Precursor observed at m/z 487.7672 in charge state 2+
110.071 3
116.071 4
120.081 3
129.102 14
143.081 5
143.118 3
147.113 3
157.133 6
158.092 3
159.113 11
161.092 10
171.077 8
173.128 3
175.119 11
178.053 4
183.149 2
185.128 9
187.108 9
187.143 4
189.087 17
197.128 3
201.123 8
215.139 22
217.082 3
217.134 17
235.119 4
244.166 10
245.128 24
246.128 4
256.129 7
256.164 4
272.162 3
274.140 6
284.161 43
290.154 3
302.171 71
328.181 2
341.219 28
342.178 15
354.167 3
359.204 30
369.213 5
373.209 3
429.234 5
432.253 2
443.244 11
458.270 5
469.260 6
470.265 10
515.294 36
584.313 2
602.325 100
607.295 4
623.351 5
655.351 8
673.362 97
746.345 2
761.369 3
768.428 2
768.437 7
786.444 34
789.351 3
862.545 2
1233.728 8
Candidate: STLASGVPSR [99%]
Formula: C40H71N13O15
Mass error: +0.6 ppm
Observed mass: 973.520 Da
Peptide ends: one end was not made by the enzyme
Residues whose order the peaks leave open: S1-T2, P8-S9
Matched peaks: int. LA-CO 157.133, y1-NH3 158.092, a2 161.092, b2-H2O 171.077, y1 175.119, int. LA 185.128, int. TL-CO 187.143, b2 189.087, int. VP 197.128, int. TL 215.139, int. LAS 272.162, b3-H2O 284.161, b3 302.171, y7-H2O 2+ 328.181, y3-NH3 342.178, y3 359.204, b4 373.209, y4 458.270, y5 515.294, y6-H2O 584.313, y6 602.325, y7-H2O 655.351, y7 673.362, y8-H2O 768.437, y8 786.444

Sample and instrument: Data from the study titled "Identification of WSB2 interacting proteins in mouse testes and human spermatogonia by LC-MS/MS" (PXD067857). Organisms in this study: Homo sapiens and Mus musculus. Experimental condition: material: spermatogonia cell line lysate; treatment: anti-WSB2 pull-down. The sample was digested using trypsin. Data were collected on Orbitrap Fusion Lumos. Fragments with a clear isotope pattern were recalculated as singly charged ions.